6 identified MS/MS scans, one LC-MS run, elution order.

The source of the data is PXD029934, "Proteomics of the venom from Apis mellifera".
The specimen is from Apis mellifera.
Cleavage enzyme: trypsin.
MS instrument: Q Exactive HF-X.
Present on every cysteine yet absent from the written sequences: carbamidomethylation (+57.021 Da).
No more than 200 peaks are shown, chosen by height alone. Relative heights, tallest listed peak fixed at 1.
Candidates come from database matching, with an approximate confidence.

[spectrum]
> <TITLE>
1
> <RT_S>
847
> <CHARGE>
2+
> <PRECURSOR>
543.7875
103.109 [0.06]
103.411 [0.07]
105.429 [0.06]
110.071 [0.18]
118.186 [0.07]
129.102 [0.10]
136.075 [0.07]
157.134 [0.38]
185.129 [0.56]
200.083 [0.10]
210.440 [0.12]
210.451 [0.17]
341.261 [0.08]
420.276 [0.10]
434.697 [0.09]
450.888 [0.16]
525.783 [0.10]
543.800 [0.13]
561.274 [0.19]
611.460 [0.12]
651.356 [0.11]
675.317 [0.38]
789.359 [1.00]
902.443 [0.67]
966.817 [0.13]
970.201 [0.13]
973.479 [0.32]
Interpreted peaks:
561.274,y5
675.317,y6 +N
789.359,y7 +N
902.443,y8 +L
973.479,y9 +A
185.129,b2 +IA
157.134,a2
Proposed sequence: IALNNNANSR
Assignment confidence: high
Molecular formula: C43H75N17O16; Error: +2.5 ppm; Bond coverage: 5 of 9

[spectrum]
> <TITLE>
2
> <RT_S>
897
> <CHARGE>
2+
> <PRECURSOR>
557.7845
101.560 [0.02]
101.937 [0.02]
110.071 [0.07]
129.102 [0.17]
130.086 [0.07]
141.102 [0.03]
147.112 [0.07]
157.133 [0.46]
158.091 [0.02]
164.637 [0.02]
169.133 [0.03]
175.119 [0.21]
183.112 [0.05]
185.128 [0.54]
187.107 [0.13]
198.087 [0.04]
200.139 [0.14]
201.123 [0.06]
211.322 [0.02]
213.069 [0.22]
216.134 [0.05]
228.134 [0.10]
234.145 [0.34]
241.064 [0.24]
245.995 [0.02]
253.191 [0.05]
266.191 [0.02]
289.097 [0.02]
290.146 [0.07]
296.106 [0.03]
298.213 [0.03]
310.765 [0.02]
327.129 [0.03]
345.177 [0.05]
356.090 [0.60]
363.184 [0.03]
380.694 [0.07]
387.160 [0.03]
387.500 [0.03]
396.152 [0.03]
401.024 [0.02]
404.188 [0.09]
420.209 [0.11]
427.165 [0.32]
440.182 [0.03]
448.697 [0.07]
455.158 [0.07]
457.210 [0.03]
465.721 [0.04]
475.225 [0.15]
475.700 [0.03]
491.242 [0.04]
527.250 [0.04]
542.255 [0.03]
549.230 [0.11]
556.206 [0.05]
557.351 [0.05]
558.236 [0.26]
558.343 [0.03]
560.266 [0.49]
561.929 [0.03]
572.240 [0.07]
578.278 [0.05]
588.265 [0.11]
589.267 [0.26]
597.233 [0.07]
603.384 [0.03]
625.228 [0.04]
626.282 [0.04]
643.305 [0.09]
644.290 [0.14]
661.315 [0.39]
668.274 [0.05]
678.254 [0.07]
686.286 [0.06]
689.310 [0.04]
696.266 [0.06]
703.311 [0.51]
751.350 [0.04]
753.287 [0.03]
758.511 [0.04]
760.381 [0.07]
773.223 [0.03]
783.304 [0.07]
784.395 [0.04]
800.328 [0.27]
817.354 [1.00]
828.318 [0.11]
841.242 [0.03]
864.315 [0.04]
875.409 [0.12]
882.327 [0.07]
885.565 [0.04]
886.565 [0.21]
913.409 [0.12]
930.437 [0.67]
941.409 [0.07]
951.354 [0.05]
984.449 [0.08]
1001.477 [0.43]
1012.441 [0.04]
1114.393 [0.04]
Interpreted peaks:
175.119,y1 +R
290.146,y2 +D
404.188,y3 +N
475.225,y4 +A
589.267,y5 +N
703.311,y6 +N
817.354,y7 +N
930.437,y8 +L
465.721,y8^2
1001.477,y9 +A
185.128,b2 +IA
298.213,b3 +L
158.091,y1-NH3
387.160,y3-NH3
457.210,y4-H2O
572.240,y5-NH3
686.286,y6-NH3
800.328,y7-NH3
913.409,y8-NH3
984.449,y9-NH3
157.133,a2
200.139,internal LN-CO
228.134,internal LN
Proposed sequence: IALNNNANDR
Assignment confidence: very high
Molecular formula: C44H75N17O17; Error: +1.6 ppm; Bond coverage: 9 of 9

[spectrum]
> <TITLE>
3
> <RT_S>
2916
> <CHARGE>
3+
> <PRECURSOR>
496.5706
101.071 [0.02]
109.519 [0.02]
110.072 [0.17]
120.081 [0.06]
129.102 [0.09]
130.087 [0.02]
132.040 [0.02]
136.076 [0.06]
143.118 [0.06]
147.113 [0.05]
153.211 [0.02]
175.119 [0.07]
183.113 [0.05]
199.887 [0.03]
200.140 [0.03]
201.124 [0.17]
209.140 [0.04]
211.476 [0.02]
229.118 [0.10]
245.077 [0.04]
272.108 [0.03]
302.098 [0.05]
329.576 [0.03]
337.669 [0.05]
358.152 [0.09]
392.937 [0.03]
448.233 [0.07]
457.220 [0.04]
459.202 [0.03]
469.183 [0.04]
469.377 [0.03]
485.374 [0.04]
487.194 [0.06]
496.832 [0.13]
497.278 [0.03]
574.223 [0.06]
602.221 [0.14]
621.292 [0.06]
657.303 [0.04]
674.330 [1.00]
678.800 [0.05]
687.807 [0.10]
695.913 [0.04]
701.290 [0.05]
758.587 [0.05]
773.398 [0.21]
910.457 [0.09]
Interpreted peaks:
175.119,y1 +R
448.233,y3 +IC
674.330,y5 +PE
337.669,y5^2
773.398,y6 +V
910.457,y7 +H
687.807,y11^2
229.118,b2 +LD
358.152,b6^2
657.303,b11^2
621.292,y10-H2O^2
678.800,y11-H2O^2
201.124,a2
245.077,internal DE
302.098,internal DEG
457.220,internal GYHV
487.194,internal EGYH
110.072,imm. H
136.076,imm. Y
Proposed sequence: LDEGYHVPEICR
Assignment confidence: high
Molecular formula: C64H98N18O21S; Error: +1.7 ppm; Bond coverage: 7 of 11

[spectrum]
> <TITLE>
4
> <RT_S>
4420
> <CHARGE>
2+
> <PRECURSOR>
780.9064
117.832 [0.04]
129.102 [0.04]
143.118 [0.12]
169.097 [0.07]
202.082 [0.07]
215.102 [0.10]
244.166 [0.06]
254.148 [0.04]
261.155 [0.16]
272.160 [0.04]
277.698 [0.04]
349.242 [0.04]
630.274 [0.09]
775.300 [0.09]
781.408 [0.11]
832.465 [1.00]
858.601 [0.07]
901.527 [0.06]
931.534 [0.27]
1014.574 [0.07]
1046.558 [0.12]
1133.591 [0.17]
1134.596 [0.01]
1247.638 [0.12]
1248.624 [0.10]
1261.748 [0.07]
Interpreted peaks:
832.465,y7
931.534,y8 +V
1046.558,y9 +D
1133.591,y10 +S
1247.638,y11 +N
215.102,b2 +VD
630.274,b6
202.082,internal NS
1134.596,y10 isotope
Proposed sequence: VDVNSDVPYVNIAR
Assignment confidence: high
Molecular formula: C68H109N19O23; Error: +2.5 ppm; Bond coverage: 6 of 13

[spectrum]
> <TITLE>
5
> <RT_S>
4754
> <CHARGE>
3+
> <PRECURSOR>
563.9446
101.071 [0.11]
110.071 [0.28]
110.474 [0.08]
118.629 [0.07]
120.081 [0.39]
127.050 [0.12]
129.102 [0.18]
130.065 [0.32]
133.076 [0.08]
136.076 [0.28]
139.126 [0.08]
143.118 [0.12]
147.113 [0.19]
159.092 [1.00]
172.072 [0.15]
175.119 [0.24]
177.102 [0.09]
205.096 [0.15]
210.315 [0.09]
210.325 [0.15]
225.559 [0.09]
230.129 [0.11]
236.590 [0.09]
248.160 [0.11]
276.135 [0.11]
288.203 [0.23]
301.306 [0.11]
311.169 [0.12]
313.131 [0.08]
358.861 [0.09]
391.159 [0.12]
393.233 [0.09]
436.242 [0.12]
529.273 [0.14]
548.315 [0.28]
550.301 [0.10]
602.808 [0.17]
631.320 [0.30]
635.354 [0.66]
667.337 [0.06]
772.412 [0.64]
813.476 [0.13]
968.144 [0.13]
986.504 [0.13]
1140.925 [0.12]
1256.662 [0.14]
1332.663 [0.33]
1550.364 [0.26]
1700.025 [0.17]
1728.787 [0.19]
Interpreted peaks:
175.119,y1 +R
548.315,y4 +PLY
635.354,y5 +S
772.412,y6 +H
436.242,y7^2 +V
986.504,y8 +D
529.273,y9^2 +A
602.808,y10^2 +F
631.320,y11^2 +G
1332.663,y12 +A
172.072,b2 +GN
177.102,internal GF-CO
205.096,internal GF
276.135,internal AGF
391.159,internal GFAD
110.071,imm. H
120.081,imm. F
136.076,imm. Y
159.092,imm. W
Proposed sequence: GNWAGFADVHSPLYR
Assignment confidence: very high
Molecular formula: C78H108N22O21; Error: +3.6 ppm; Bond coverage: 11 of 14

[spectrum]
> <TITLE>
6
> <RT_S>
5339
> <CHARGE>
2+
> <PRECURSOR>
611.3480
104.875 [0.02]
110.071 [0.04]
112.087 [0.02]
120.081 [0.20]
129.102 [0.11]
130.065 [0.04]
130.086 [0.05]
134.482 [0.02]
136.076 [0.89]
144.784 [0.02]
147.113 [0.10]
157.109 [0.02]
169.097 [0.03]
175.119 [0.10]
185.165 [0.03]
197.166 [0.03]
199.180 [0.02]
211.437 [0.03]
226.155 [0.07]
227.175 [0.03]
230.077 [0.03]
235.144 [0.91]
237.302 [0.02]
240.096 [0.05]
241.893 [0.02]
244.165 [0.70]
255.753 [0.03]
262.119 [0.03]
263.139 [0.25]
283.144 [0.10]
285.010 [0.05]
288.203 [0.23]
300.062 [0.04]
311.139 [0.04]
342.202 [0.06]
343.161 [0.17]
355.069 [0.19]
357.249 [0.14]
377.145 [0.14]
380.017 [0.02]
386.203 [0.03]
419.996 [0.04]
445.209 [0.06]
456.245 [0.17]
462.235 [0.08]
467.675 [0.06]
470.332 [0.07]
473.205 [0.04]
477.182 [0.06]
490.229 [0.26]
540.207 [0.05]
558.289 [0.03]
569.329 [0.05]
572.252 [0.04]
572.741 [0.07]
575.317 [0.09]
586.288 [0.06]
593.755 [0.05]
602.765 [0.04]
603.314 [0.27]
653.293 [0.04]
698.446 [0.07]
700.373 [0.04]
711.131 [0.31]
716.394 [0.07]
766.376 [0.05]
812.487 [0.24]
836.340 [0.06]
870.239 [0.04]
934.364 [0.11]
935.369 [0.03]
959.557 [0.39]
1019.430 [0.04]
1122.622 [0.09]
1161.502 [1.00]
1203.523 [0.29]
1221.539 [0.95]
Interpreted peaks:
147.113,y1 +K
244.165,y2 +P
357.249,y3 +I
470.332,y4 +I
698.446,y6 +DI
812.487,y7 +N
959.557,y8 +F
1122.622,y9 +Y
263.139,b2 +VY
129.102,y1-H2O
130.086,y1-NH3
226.155,y2-H2O
235.144,a2
342.202,internal DII
343.161,internal NDI
377.145,internal FND
456.245,internal NDII
490.229,internal FNDI
540.207,internal YFND
120.081,imm. F
136.076,imm. Y
Proposed sequence: VYFNDIIIPK
Assignment confidence: very high
Molecular formula: C60H92N12O15; Error: +0.8 ppm; Bond coverage: 8 of 9